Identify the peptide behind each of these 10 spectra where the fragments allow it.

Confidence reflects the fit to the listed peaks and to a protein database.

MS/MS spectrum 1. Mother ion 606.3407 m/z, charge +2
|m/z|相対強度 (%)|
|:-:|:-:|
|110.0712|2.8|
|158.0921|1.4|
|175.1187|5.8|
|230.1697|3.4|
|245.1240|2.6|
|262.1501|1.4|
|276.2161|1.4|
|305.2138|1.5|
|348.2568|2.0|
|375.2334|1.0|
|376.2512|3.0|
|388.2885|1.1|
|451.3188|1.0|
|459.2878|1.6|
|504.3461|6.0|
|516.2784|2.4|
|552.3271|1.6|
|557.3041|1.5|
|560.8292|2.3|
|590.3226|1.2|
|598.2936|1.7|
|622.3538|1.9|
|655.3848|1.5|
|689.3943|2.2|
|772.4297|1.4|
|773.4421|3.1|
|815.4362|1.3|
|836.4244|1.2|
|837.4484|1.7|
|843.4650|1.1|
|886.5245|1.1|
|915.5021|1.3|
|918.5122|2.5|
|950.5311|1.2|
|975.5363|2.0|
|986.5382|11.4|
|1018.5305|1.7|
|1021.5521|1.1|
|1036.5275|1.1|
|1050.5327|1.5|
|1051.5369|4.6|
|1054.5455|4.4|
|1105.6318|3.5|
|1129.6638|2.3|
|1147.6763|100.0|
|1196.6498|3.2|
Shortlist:
1) (+304.21)-AM(+15.99)VSQLSR [very likely, 90%]
Calculated mass: 1210.6664 Da
Precursor error: +0.3 ppm
Share of listed intensity explained: 17%
Protein's organism: Mus musculus
Cleavage: one end was not made by the enzyme
Identified fragments:
* 158.0921 = y1-NH3
* 175.1187 = y1
* 245.1240 = y2-NH3
* 262.1501 = y2
* 305.2138 = whole tag
* 348.2568 = a1
* 375.2334 = y3
* 376.2512 = b1
* 459.2878 = b2-CH4SO
* 590.3226 = y5
* 622.3538 = b3
* 689.3943 = y6
* 772.4297 = y7-CH4SO
* 773.4421 = b5-CH4SO
* 836.4244 = y7
* 837.4484 = b5
* 886.5245 = b6-CH4SO
* 950.5311 = b6

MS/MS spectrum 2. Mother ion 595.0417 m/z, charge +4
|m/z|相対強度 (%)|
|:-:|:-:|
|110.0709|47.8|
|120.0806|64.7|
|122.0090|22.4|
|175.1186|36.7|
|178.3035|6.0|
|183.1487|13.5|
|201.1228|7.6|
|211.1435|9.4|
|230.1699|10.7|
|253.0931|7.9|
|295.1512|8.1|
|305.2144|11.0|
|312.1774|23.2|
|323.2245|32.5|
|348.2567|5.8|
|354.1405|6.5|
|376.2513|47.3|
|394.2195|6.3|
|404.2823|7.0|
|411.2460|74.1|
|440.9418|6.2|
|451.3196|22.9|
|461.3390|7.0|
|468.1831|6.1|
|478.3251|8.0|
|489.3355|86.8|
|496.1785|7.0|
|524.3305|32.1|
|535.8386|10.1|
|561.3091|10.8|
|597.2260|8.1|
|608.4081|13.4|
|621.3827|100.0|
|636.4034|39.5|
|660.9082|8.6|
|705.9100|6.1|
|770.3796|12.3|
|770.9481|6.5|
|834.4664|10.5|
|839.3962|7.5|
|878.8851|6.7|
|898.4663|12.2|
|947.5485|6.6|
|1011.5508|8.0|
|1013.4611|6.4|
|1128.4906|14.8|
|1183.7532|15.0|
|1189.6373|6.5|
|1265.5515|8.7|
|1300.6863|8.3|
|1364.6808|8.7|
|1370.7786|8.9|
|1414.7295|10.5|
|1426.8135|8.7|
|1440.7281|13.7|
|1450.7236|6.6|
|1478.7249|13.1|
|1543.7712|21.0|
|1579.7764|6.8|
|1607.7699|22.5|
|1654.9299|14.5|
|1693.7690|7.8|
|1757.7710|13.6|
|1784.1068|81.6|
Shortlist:
1) [+304.2071]-ALFM[+15.9949]DITHDNEC[+45.9877]PIVHR [very likely, 90%]
Protein's organism: Mus musculus
Identified fragments:
* 110.0709 = imm(H)
* 120.0806 = imm(F)
* 175.1186 = y1
* 183.1487 = PI-CO internal
* 211.1435 = PI internal
* 253.0931 = HD internal
* 295.1512 = y2-NH3
* 305.2144 = whole tag
* 312.1774 = y2
* 348.2567 = a1
* 354.1405 = THD internal
* 376.2513 = b1
* 394.2195 = y3-NH3
* 411.2460 = y3
* 461.3390 = a2
* 468.1831 = THDN internal
* 489.3355 = b2
* 496.1785 = HDNE internal
* 524.3305 = y4
* 608.4081 = a3
* 621.3827 = y5
* 636.4034 = b3
* 770.3796 = y6
* 834.4664 = b5-CH4SO
* 878.8851 = b12 2+
* 898.4663 = b5
* 947.5485 = b6-CH4SO
* 1011.5508 = b6
* 1013.4611 = y8
* 1128.4906 = y9
* 1265.5515 = y10
* 1300.6863 = b9-CH4SO
* 1364.6808 = b9
* 1414.7295 = b10-CH4SO
* 1450.7236 = a10
* 1478.7249 = b10
* 1543.7712 = b11-CH4SO
* 1579.7764 = a11
* 1607.7699 = b11

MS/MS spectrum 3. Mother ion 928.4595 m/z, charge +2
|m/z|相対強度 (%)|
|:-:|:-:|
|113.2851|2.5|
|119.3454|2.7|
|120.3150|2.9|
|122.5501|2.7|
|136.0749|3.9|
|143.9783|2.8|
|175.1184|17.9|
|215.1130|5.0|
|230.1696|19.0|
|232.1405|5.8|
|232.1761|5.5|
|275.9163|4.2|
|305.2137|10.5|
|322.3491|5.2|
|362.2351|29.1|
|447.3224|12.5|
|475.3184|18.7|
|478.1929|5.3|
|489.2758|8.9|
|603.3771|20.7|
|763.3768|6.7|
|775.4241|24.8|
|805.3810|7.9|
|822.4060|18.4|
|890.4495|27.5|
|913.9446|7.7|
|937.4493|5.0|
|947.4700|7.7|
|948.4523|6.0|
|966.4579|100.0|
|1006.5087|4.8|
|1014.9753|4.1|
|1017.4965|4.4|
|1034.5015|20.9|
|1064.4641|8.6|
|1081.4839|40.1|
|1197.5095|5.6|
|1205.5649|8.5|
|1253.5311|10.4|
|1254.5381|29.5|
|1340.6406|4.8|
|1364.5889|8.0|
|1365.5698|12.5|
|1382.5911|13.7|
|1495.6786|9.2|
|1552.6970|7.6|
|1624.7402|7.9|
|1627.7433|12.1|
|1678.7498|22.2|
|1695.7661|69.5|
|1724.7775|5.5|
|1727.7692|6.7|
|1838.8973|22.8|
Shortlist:
1) (+304.21)-GLQGDDGSP(+15.99)GYGSIGR [likely, 70%]
2) anything else [long shot, 30%]
Identified fragments:
* 136.0749 = imm(Y)
* 175.1184 = y1
* 215.1130 = y2-NH3
* 232.1405 = y2
* 305.2137 = whole tag
* 362.2351 = b1
* 447.3224 = a2
* 475.3184 = b2
* 478.1929 = P(+15.99)GYGS internal
* 489.2758 = y5
* 603.3771 = b3
* 775.4241 = b5
* 805.3810 = y8-NH3
* 822.4060 = y8
* 890.4495 = b6
* 947.4700 = b7
* 948.4523 = y10-H2O
* 966.4579 = y10
* 1006.5087 = a8
* 1034.5015 = b8
* 1064.4641 = y11-NH3
* 1081.4839 = y11
* 1253.5311 = y13

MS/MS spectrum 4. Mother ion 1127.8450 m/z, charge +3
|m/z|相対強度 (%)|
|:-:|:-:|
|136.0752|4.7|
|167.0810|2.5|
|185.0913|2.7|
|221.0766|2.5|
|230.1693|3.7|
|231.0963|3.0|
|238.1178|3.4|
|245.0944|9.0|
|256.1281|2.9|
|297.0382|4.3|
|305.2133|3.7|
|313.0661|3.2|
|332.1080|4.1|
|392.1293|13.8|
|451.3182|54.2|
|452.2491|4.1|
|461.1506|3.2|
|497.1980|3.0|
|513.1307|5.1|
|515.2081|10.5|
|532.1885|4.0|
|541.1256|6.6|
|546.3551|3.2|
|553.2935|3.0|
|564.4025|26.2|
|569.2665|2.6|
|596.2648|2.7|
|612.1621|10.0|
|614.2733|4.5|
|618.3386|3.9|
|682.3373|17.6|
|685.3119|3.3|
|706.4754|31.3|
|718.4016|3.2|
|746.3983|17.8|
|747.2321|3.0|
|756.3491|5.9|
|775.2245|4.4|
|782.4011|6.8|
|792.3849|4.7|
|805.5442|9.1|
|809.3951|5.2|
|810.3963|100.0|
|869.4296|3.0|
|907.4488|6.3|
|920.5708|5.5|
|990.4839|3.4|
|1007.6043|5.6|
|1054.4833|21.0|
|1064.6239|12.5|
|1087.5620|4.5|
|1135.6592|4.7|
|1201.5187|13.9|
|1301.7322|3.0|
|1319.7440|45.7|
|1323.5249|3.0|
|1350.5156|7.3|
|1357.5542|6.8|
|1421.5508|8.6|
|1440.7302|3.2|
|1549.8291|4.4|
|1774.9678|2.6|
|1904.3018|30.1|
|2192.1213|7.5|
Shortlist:
1) [+304.2071]-M[+15.9949]TEQPMM[+31.9898]C[+45.9877]AYC[+45.9877]VTEPSAGSDVAAIK[+304.2071] [long shot, 20%]
2) [+304.2071]-M[+15.9949]TEQPM[+31.9898]MC[+45.9877]AYC[+45.9877]VTEPSAGSDVAAIK[+304.2071] [long shot, 20%]
3) anything else [toss-up, 60%]
Identified fragments (first sequence):
* 136.0752 = imm(Y)
* 167.0810 = PS-H2O internal
* 185.0913 = PS internal
* 231.0963 = TE internal
* 238.1178 = PSA-H2O internal
* 256.1281 = PSA internal
* 305.2133 = whole tag
* 313.0661 = YC[+45.9877] internal
* 392.1293 = PMM[+31.9898] internal
* 451.3182 = y1
* 452.2491 = b1
* 515.2081 = PSAGSD internal
* 541.1256 = PMM[+31.9898]C[+45.9877] internal
* 553.2935 = b2
* 564.4025 = y2
* 612.1621 = PMM[+31.9898]C[+45.9877]A internal
* 618.3386 = b3-CH4SO
* 682.3373 = b3
* 706.4754 = y4
* 746.3983 = b4-CH4SO
* 775.2245 = PMM[+31.9898]C[+45.9877]AY internal
* 782.4011 = a4
* 792.3849 = b4-H2O
* 805.5442 = y5
* 810.3963 = b4
* 907.4488 = b5
* 920.5708 = y6
* 1007.6043 = y7
* 1064.6239 = y8
* 1135.6592 = y9
* 1201.5187 = b7
* 1301.7322 = y11-H2O
* 1319.7440 = y11
* 1350.5156 = b8
* 1357.5542 = b9-CH4SO
* 1421.5508 = b9
* 1549.8291 = y13

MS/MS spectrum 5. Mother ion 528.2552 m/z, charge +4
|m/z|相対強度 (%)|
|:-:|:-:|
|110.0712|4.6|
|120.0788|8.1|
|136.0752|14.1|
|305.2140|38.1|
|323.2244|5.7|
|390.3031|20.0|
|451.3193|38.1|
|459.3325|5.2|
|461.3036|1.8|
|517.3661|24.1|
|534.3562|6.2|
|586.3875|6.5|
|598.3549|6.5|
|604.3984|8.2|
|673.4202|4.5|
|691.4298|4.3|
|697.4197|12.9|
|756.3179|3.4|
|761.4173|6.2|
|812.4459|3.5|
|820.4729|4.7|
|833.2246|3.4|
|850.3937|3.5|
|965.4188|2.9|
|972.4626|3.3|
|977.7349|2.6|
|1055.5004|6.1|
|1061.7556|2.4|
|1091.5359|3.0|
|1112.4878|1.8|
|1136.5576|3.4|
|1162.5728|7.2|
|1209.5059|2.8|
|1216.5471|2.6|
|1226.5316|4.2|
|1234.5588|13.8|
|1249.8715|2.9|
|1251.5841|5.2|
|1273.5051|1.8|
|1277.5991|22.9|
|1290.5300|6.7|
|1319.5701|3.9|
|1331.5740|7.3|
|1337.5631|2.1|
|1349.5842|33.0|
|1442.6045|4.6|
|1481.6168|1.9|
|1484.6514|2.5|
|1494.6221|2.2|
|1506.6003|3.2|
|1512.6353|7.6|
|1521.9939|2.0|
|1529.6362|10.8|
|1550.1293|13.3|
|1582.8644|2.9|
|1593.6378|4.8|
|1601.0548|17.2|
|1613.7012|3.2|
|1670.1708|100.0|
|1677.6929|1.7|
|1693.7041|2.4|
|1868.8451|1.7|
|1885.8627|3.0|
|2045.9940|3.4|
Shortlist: unassigned

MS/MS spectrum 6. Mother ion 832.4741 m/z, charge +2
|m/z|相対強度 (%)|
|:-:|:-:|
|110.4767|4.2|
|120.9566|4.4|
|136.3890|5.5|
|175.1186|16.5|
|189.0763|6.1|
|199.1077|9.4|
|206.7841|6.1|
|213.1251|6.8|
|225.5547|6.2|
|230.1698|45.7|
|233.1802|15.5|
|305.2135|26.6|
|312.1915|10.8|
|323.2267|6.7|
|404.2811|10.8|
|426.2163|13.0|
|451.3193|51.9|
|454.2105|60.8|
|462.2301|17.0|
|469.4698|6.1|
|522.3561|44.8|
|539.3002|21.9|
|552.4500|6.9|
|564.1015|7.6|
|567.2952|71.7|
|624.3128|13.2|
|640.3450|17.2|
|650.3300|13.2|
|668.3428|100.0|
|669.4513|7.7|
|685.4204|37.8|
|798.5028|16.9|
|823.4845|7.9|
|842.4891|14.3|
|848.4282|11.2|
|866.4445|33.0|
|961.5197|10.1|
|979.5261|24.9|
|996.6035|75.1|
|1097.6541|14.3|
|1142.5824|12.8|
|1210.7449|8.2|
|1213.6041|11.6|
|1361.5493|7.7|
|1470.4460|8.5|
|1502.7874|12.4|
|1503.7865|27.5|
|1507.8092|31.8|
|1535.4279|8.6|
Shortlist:
1) [+304.2071]-C[+45.9877]LTPTIYAK[+304.2071] [very likely, 90%]
Protein's organism: Mus musculus
Identified fragments:
* 199.1077 = TP internal
* 305.2135 = whole tag
* 312.1915 = LTP internal
* 426.2163 = a1
* 451.3193 = y1
* 454.2105 = b1
* 522.3561 = y2
* 539.3002 = a2
* 567.2952 = b2
* 640.3450 = a3
* 650.3300 = b3-H2O
* 668.3428 = b3
* 685.4204 = y3
* 798.5028 = y4
* 848.4282 = b5-H2O
* 866.4445 = b5
* 961.5197 = b6-H2O
* 979.5261 = b6
* 996.6035 = y6
* 1097.6541 = y7
* 1142.5824 = b7
* 1210.7449 = y8

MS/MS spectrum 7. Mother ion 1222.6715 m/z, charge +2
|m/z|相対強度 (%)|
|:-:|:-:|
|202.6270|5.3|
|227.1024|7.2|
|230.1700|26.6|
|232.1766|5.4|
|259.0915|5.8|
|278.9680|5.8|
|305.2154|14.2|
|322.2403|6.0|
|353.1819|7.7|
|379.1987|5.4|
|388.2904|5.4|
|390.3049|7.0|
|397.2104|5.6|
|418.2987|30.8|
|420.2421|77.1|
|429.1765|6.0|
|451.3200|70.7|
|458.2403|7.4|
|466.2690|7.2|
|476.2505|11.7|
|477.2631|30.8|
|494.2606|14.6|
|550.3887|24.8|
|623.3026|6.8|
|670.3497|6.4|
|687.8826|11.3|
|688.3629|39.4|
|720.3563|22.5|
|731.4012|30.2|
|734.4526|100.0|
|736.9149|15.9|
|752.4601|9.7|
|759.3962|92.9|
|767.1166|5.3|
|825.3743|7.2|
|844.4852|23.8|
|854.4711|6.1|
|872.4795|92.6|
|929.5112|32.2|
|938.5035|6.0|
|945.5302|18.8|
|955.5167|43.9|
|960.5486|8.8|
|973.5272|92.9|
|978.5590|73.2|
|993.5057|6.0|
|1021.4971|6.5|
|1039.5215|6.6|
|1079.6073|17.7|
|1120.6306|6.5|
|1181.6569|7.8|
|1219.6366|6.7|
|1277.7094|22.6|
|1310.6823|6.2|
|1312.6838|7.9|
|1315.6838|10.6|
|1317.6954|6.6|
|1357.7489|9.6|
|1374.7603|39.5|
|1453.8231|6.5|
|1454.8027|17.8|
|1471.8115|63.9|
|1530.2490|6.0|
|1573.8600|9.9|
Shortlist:
1) (+304.21)-DGPNALTPPPTTPEW(+15.99)VK(+304.21) [likely, 75%]
2) anything else [long shot, 25%]
Identified fragments:
* 227.1024 = PE internal
* 305.2154 = whole tag
* 397.2104 = PPTT internal
* 420.2421 = b1
* 429.1765 = PEW(+15.99) internal
* 451.3200 = y1
* 477.2631 = b2
* 494.2606 = PPPTT internal
* 550.3887 = y2
* 623.3026 = PPTTPE internal
* 670.3497 = b4-H2O
* 687.8826 = y9 2+
* 688.3629 = b4
* 731.4012 = a5
* 734.4526 = y3-H2O
* 752.4601 = y3
* 759.3962 = b5
* 844.4852 = a6
* 854.4711 = b6-H2O
* 872.4795 = b6
* 945.5302 = a7
* 955.5167 = b7-H2O
* 960.5486 = y5-H2O
* 973.5272 = b7
* 978.5590 = y5
* 1079.6073 = y6
* 1277.7094 = y8
* 1374.7603 = y9
* 1471.8115 = y10

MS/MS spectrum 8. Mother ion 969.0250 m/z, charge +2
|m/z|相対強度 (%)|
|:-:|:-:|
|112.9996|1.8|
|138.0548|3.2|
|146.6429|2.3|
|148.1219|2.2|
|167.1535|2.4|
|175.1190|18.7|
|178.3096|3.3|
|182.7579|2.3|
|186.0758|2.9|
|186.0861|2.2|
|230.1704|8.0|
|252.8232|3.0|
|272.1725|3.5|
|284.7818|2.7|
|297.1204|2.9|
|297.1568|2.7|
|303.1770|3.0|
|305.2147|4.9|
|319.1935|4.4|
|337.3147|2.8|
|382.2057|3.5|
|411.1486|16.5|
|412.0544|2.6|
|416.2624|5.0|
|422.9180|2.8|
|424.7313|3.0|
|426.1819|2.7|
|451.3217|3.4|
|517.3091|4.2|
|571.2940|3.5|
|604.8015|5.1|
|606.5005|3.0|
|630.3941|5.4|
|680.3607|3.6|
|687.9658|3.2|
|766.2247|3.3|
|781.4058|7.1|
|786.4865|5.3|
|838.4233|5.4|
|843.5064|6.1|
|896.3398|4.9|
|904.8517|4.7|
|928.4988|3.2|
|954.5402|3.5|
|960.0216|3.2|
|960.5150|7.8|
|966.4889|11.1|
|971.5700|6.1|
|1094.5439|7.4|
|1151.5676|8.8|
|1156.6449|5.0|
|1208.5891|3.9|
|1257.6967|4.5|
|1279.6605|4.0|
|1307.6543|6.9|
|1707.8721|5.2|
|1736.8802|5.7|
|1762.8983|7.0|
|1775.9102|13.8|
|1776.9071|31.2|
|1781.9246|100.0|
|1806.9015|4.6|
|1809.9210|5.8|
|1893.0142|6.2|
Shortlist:
1) (+304.21)-E(-18.01)YTTGQQGGVLTLQR [likely, 65%]
2) (+304.21)-EYT(-18.01)TGQQGGVLTLQR [long shot, 25%]
Protein's organism: Mus musculus
Identified fragments (first sequence):
* 175.1190 = y1
* 303.1770 = y2
* 305.2147 = whole tag
* 416.2624 = y3
* 517.3091 = y4
* 630.3941 = y5
* 680.3607 = b3
* 781.4058 = b4
* 786.4865 = y7
* 838.4233 = b5
* 843.5064 = y8
* 954.5402 = y9-NH3
* 960.0216 = p-H2O 2+
* 960.5150 = p-NH3 2+
* 966.4889 = b6
* 971.5700 = y9
* 1094.5439 = b7
* 1151.5676 = b8
* 1156.6449 = y11
* 1208.5891 = b9
* 1257.6967 = y12
* 1279.6605 = a10
* 1307.6543 = b10

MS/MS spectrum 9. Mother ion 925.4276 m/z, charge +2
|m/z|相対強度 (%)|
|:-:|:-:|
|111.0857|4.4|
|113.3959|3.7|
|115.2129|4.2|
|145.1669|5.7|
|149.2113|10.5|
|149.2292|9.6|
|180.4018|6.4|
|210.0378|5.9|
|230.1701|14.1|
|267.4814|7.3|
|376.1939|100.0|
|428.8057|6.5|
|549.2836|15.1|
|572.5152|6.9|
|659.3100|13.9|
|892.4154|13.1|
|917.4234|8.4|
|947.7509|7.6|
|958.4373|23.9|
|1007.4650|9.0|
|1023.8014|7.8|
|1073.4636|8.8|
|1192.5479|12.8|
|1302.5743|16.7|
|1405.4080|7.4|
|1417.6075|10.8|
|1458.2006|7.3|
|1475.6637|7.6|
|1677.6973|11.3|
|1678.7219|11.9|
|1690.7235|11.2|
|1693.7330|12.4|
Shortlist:
1) (+304.21)-EDLDDNANPAN(+0.98)GSGR [likely, 80%]
2) anything else [long shot, 20%]
Identified fragments:
* 376.1939 = y4
* 549.2836 = b2
* 659.3100 = y7
* 892.4154 = b5
* 958.4373 = y10
* 1073.4636 = y11

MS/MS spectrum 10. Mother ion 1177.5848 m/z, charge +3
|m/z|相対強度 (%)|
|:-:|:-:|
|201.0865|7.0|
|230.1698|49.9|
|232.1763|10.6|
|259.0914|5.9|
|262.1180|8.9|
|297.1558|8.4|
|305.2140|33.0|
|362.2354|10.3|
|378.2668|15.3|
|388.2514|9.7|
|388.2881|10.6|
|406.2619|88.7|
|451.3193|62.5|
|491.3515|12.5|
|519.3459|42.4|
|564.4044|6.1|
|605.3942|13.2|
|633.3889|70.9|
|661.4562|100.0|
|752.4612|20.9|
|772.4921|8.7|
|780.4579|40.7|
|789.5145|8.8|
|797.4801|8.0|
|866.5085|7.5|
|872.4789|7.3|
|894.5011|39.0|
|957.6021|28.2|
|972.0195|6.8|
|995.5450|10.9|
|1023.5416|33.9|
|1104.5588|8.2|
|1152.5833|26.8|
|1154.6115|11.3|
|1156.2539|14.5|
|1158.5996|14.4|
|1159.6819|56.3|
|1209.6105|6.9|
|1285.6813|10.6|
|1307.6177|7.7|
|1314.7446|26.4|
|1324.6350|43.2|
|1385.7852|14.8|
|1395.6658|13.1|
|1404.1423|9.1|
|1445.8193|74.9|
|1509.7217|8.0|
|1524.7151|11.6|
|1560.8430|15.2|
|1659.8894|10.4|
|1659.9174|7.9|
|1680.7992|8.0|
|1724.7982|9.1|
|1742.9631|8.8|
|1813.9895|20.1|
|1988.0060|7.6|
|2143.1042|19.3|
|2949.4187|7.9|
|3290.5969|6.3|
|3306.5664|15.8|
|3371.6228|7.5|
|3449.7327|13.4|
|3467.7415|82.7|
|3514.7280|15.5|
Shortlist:
1) (+304.21)-TLNFNEEGDAEEAM(+15.99)VDNW(+31.99)RPAQPLK(+304.21) [very likely, 85%]
2) anything else [long shot, 15%]
Calculated mass: 3529.7281 Da
Precursor error: +1.3 ppm
Share of listed intensity explained: 69%
Protein's organism: Mus musculus
Identified fragments:
* 201.0865 = AE internal
* 259.0914 = EE internal
* 262.1180 = NF internal
* 297.1558 = PAQ internal
* 305.2140 = whole tag
* 378.2668 = a1
* 406.2619 = b1
* 451.3193 = y1
* 491.3515 = a2
* 519.3459 = b2
* 564.4044 = y2
* 605.3942 = a3
* 633.3889 = b3
* 661.4562 = y3
* 752.4612 = a4
* 772.4921 = y4-NH3
* 780.4579 = b4
* 789.5145 = y4
* 866.5085 = a5
* 894.5011 = b5
* 957.6021 = y6
* 995.5450 = a6
* 1023.5416 = b6
* 1152.5833 = b7
* 1156.2539 = p-CH4SO 3+
* 1209.6105 = b8
* 1307.6177 = b9-NH3
* 1314.7446 = y8-NH3
* 1324.6350 = b9
* 1395.6658 = b10
* 1445.8193 = y9
* 1524.7151 = b11
* 1560.8430 = y10
* 1659.9174 = y11
* 1724.7982 = b13
* 1813.9895 = y13-CH4SO
* 2143.1042 = y16-CH4SO

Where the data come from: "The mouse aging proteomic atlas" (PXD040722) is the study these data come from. The sample originates from Mus musculus. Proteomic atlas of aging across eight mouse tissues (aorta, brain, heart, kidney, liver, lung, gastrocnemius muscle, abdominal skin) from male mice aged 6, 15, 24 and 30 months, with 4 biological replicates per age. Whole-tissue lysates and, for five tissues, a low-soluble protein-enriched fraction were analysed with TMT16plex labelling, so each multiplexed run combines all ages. The proteins were cleaved with trypsin. Instrument | Orbitrap Fusion Lumos.